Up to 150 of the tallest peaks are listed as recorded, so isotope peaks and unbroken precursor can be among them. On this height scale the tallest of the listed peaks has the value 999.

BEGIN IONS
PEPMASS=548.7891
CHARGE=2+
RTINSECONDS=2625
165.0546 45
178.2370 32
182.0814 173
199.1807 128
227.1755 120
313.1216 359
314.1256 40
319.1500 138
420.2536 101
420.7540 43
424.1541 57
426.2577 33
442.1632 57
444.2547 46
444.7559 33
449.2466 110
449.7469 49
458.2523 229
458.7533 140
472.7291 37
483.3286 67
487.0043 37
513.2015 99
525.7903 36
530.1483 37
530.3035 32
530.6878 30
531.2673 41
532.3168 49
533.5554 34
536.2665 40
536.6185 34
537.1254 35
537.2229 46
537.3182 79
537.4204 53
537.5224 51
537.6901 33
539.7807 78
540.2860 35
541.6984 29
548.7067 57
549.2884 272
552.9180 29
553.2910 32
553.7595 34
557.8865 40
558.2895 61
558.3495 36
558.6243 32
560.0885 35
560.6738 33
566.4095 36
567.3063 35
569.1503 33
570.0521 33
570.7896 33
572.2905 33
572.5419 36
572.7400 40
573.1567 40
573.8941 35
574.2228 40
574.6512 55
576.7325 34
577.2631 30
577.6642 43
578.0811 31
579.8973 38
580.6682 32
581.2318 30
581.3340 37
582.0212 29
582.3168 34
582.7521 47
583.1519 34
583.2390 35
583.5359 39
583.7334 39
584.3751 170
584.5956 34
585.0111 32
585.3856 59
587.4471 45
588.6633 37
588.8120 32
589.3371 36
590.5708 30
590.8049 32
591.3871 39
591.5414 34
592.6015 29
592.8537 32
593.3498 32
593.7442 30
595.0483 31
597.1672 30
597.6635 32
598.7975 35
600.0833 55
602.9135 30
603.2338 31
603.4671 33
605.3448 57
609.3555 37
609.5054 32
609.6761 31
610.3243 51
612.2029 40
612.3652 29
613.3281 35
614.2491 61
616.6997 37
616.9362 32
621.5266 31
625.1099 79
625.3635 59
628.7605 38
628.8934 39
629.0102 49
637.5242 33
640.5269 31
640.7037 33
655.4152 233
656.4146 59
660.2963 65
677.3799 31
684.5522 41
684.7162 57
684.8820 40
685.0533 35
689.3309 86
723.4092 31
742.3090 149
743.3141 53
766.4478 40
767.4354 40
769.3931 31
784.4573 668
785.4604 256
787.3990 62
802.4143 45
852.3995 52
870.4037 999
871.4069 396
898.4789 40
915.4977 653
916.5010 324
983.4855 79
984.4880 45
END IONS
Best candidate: ILKQTAEMY
Estimated probability: 99%
Other possibilities: nothing close
Mods: none | Theoretical neutral mass: 1095.5634 Da | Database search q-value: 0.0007 | Organism: Homo sapiens | Observed mass: 1095.564 Da | Order not fixed by the main ion series: none
Interpreted peaks: 182.08 [y1], 199.18 [a2], 227.18 [b2], 313.12 [y2], 314.13 [y2 13C], 424.15 [y3-18], 442.16 [y3], 449.25 [b8-18^2], 449.75 [b8-18^2 13C], 458.25 [b8^2], 458.75 [b8^2 13C], 483.33 [b4], 513.20 [y4], 539.78 [precursor-18^2], 540.29 [precursor-18^2 13C], 584.38 [b5], 614.25 [y5], 655.42 [b6], 656.41 [b6 13C], 742.31 [y6], 743.31 [y6 13C], 766.45 [b7-18], 767.44 [b7-17], 784.46 [b7], 785.46 [b7 13C], 852.40 [y7-18], 870.40 [y7], 871.41 [y7 13C], 898.48 [b8-17], 915.50 [b8], 916.50 [b8 13C], 983.49 [y8], 984.49 [y8 13C]

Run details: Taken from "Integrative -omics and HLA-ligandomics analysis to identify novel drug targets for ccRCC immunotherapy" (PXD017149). Organism(s): Homo sapiens. These are peptides measured without any protease digest. Run on LTQ Orbitrap, fragmented with CID.